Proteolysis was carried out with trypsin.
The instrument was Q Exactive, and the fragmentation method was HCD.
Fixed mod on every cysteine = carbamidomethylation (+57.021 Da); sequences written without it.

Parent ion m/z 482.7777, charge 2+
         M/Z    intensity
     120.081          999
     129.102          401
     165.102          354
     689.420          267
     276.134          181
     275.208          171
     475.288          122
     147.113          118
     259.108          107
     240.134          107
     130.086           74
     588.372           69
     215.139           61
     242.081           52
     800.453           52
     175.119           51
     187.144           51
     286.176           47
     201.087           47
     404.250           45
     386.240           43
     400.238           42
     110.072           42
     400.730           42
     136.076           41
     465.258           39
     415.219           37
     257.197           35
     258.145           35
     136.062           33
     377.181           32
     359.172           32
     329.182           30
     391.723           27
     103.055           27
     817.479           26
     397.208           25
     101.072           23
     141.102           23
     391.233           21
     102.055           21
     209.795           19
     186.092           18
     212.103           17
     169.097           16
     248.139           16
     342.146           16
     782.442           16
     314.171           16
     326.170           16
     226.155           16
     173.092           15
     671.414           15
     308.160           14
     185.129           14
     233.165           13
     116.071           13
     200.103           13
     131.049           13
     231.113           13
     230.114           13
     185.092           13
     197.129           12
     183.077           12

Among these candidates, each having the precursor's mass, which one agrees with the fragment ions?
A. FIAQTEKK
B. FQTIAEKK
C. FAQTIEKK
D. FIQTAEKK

Option B: FQTIAEKK. Matched b and y ions: 4 for A, 9 for B, 4 for C and 5 for D.

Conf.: 0.99
Fragment assignments:
mz,ion
101.072,imm(Q)
102.055,imm(E)
120.081,imm(F)
129.102,y1-H2O
130.086,y1-NH3
147.113,y1
173.092,int AE-CO
183.077,int AE-H2O
185.129,int IA
187.144,int TI-CO
197.129,int TI-H2O
201.087,int AE
212.103,int QT-H2O
215.139,int TI
230.114,int QT
240.134,int EK-H2O
248.139,a2
257.197,y2-H2O
258.145,int EK
259.108,b2-NH3
275.208,y2
276.134,b2
286.176,y5-NH3²⁺
314.171,int IAE
329.182,int AEK
359.172,b3-H2O
377.181,b3
386.240,y3-H2O
400.238,y7-H2O²⁺
400.730,y7-NH3²⁺
404.250,y3
415.219,int TIAE
475.288,y4
588.372,y5
671.414,y6-H2O
689.420,y6
800.453,y7-NH3
817.479,y7